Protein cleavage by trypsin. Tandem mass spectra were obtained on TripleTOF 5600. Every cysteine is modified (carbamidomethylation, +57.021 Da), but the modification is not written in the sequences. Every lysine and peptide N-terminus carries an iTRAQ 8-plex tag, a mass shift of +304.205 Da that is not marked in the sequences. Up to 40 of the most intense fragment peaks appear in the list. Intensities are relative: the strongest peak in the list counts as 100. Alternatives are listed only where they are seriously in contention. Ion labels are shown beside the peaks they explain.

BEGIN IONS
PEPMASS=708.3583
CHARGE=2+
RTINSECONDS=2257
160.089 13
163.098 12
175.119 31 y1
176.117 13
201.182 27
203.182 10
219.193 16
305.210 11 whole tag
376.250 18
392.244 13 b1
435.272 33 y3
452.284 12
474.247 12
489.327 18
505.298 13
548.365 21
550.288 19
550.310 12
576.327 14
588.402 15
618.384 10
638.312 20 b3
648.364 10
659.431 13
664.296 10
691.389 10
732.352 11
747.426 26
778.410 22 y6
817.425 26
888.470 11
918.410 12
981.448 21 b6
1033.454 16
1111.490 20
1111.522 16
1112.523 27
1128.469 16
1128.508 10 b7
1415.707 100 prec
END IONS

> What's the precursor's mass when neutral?
1414.702 Da [(m/z − 1.00728) × 2].

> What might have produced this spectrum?
1. SMDIDDFIR (0.99)

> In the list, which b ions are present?
b1, b3, b6 and b7.

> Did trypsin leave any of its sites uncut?
Missed sites: 0.